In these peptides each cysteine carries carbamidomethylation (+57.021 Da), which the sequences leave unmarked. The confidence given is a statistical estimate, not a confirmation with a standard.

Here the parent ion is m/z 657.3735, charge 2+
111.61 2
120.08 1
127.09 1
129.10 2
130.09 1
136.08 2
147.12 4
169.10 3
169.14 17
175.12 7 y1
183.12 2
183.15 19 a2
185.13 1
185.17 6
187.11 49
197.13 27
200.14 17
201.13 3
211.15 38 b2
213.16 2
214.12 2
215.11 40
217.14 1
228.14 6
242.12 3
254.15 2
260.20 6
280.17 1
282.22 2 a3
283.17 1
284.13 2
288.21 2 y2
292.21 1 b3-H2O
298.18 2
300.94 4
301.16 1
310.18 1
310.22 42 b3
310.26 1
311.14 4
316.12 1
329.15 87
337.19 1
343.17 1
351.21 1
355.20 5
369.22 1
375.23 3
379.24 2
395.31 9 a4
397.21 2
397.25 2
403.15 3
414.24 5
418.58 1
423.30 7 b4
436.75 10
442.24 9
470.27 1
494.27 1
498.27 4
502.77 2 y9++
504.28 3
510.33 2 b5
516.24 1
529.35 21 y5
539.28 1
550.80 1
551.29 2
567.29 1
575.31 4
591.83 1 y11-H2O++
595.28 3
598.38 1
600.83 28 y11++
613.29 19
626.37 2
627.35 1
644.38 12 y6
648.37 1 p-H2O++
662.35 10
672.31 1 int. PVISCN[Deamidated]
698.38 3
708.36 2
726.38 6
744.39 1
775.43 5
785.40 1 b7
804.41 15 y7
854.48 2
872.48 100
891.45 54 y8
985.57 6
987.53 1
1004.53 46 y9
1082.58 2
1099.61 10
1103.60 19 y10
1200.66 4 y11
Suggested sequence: LPVISCN[Deamidated]GALIR [99%]
Mods: deamidation on N7
Chemical formula: C57H100N16O17S
Monoisotopic mass: 1312.7173 Da
Backbone bonds with an ion: 9 of 11
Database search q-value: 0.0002
Protein match: Cof-type HAD-IIB family hydrolase (BTBSAS_90003, A0A1D2LPH8)
Protein positions: 64-75

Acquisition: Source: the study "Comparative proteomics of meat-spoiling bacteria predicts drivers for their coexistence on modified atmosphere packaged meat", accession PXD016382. Proteins were digested with trypsin. Mass spectrometer Q Exactive HF-X, fragmentation HCD.